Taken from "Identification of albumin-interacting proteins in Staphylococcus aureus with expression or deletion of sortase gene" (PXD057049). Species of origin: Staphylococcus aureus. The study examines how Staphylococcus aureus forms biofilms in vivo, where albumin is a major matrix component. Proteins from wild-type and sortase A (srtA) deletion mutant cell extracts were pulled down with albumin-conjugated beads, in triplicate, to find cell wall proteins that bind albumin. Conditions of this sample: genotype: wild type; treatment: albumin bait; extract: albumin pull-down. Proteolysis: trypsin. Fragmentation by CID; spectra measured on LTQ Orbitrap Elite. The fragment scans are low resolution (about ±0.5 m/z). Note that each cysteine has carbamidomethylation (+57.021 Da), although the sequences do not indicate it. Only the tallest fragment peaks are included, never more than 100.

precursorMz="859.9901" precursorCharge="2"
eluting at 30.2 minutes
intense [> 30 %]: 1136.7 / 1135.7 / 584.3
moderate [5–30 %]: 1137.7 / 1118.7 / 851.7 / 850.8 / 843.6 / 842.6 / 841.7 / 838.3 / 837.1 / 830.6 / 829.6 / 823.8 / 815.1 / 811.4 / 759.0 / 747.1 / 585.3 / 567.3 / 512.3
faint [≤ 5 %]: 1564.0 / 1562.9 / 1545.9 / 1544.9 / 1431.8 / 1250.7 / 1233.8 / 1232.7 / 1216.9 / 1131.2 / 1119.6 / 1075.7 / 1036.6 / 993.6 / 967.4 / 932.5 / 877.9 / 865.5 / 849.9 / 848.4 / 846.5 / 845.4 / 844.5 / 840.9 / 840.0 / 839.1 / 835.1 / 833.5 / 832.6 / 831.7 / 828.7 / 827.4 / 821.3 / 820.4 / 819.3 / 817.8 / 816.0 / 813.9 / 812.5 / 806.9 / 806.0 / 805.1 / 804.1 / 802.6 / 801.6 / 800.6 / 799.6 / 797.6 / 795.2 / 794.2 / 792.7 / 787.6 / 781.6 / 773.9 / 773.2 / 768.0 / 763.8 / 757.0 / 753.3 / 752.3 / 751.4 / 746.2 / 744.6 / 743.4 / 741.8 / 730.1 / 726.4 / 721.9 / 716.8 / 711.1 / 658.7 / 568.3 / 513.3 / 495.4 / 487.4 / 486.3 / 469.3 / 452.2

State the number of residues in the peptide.
14 amino acid residues.

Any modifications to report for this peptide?
No, nothing to report.

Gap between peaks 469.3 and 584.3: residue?
That is a gap of 115.0, so it matches aspartate (D) (residue mass 115.0).

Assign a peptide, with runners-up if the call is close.
RLAQDPALKYQFLR
Match confidence: confident
Runners-up: nothing close

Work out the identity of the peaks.
469.3 [b4] | 567.3 [b5-NH3] | 584.3 [b5] | 585.3 [b5 isotope] | 752.3 [b7] | 848.4 [b8-NH3] | 993.6 [b9] | 1118.7 [y9-NH3] | 1119.6 [y9-NH3 isotope] | 1135.7 [y9] | 1136.7 [y9 isotope]

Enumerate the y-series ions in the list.
y9.